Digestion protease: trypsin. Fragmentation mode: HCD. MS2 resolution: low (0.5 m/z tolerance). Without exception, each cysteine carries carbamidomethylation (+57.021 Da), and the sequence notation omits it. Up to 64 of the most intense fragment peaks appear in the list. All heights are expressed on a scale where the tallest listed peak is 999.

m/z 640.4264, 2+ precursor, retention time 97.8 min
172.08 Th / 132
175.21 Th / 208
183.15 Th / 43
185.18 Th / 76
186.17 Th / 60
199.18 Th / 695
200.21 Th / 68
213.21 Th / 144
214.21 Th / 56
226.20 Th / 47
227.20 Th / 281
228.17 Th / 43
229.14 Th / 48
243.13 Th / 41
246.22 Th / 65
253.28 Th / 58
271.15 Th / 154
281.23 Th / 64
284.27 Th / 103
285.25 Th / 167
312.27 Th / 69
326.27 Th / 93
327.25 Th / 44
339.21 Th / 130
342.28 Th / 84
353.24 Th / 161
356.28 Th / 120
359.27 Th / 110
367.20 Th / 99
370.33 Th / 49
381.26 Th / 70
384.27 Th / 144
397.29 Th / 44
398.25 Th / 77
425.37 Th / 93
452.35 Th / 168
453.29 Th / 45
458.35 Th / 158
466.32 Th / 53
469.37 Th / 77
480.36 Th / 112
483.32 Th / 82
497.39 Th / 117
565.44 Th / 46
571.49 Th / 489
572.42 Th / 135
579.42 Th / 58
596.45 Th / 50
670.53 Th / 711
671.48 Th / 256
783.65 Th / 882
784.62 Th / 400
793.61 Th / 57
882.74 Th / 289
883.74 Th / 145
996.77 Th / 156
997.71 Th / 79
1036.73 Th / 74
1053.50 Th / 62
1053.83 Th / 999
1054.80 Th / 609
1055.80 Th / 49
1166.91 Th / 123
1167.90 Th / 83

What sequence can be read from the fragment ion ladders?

The precursor ion at m/z 640.4264 carries charge 2+, so its neutral mass is 1278.838 Da.

We read the y series from the C-terminus, starting from water plus a proton (19.018):
y1 175.21: +156.19 = R
y2 246.22: +71.01 = A
y3 359.27: +113.05 = L/I
y4 458.35: +99.08 = V
y5 571.49: +113.14 = L/I
y6 670.53: +99.04 = V
y7 783.65: +113.12 = L/I
y8 882.74: +99.09 = V
y9 996.77: +114.03 = N
y10 1053.83: +57.06 = G
y11 1166.91: +113.08 = L/I
Whole peptide (MH+) minus the last y ion: 112.94 = L/I

b-ion series, N-terminus onward, starting at 1.007 (a proton):
b2 227.20: +226.19 = perhaps E + P, or L/I + L/I (order unknown)
b3 284.27: +57.07 = G
b4 398.25: +113.98 = N
b5 497.39: +99.14 = V

LLGNVLVIVLAR, calculated mass 1278.839 Da, is the peptide that was matched. The steps do not tell L from I, so the letters chosen there are not shown by the ladders.

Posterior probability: 99%
Explained peaks:
1053.83  y10+
783.65  y7+
670.53  y6+
199.18  a2+
1054.80  y10+ M+1
571.49  y5+
784.62  y7+ M+1
882.74  y8+
227.20  b2+
671.48  y6+ M+1
175.21  y1+
458.35  y4+
996.77  y9+
883.74  y8+ M+1
572.42  y5+ M+1
1166.91  y11+
497.39  b5+
480.36  b5-NH3+
359.27  y3+
284.27  b3+
342.28  y3-NH3+
1167.90  y11+ M+1
997.71  y9+ M+1
398.25  b4+
469.37  a5+
1036.73  y10-NH3+
381.26  b4-NH3+
246.22  y2+
370.33  a4+
229.14  y2-NH3+